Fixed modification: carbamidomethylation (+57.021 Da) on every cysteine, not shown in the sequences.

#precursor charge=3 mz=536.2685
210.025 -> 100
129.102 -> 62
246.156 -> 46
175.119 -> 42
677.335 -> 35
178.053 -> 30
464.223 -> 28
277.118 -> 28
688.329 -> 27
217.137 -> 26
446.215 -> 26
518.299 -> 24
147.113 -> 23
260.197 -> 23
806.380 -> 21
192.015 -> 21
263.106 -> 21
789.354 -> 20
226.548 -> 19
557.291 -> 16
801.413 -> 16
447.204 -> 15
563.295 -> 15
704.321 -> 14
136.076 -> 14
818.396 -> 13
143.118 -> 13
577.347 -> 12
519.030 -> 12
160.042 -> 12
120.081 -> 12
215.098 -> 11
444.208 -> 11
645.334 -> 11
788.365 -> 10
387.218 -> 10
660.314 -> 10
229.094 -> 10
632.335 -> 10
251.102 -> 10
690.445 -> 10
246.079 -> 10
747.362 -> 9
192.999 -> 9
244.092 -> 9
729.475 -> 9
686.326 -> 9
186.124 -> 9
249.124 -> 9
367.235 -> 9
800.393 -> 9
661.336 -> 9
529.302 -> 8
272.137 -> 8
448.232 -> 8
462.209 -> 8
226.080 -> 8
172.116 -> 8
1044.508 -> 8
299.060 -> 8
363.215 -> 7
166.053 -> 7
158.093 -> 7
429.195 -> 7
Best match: MLKEEGIENVW(+31.99)AR
Confidence: 0.90
Modifications: dioxidation on W11
Share of listed intensity explained: 34%
Cleavages seen: 7 of 12
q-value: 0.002
Neutral mass: 1605.784 Da
Stretches of unproven order: M1-G6
Explained peaks:
y2	246.156
y1	175.119
y5	677.335
y3	464.223
b6	688.329
a2	217.137
y3-H2O	446.215
y6	806.380
y6-NH3	789.354
b7	801.413
y3-NH3	447.204
y4	563.295
internal-KEEG	444.208
y6-H2O	788.365
y5-NH3	660.314
b9	1044.508
y1-NH3	158.093
internal-EEGI	429.195

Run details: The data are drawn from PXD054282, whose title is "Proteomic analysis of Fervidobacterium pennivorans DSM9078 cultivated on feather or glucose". The material is from Fervidobacterium pennivorans DSM 9078. Recorded for this sample: strain: DSM 9078; genome: CP003260. Digested with trypsin. Instrument = Orbitrap Exploris 480.